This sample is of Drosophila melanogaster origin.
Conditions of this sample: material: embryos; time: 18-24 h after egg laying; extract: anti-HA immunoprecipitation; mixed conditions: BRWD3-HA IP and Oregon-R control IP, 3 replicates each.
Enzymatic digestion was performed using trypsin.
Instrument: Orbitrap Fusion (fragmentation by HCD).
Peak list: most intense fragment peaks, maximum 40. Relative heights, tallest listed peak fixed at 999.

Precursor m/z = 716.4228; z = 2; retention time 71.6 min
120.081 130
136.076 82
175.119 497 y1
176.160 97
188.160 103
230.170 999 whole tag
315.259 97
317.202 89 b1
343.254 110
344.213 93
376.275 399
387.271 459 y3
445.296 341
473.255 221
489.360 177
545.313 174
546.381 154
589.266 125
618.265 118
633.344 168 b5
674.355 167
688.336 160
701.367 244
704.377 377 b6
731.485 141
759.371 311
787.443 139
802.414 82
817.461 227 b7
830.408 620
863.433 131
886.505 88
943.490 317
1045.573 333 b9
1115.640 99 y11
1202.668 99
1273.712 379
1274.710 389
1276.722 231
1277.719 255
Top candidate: (+229.16)-SSTGAALLDVIR
Certainty: very high, 99%
Competing matches: none found
Modifications: a TMT 6/10/11-plex tag on the N-terminus
Calculated monoisotopic mass: 1430.8296 Da
Bond coverage: 6 of 11
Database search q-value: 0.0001
From protein: COP9 signalosome complex subunit 7 (CSN7, Q9V4S8)
Species: Drosophila melanogaster
Precursor neutral mass: 1430.831 Da
Order not shown by the fragments: S2-A5, L8-D9, V10-I11